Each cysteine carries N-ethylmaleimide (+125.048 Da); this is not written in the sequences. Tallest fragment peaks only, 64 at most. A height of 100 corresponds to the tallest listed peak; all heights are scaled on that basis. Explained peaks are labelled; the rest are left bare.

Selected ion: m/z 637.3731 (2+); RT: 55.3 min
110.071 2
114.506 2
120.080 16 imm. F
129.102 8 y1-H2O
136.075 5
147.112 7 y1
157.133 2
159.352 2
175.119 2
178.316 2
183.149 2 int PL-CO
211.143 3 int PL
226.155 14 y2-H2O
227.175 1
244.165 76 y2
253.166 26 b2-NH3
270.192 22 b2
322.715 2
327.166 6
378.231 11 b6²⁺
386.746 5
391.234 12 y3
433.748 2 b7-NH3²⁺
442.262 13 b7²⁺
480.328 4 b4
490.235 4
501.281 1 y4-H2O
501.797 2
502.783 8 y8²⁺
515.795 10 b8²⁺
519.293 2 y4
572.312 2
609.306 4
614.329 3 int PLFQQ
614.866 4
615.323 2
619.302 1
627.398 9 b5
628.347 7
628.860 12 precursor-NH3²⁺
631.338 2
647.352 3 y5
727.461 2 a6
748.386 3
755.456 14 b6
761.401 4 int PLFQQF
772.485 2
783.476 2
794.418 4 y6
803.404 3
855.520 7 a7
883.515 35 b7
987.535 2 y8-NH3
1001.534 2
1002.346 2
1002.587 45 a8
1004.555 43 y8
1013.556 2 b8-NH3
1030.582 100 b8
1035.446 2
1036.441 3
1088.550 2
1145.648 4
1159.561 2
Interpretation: LRPLFQQFPK [almost certain, 99%]
Error: -2.1 ppm
Backbone bonds with an ion: 7 of 9
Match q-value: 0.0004
Observed mass: 1272.732 Da
Residues the ladder does not order: L1-R2, P3-L4

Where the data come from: The study covers Yarrowia lipolytica and Rhodotorula toruloides. Sample conditions: strain: IFO0880; material: cells; method: label-free data-dependent acquisition, Orbitrap Fusion Lumos. Protease for the digest: trypsin. How were the ions fragmented? By HCD.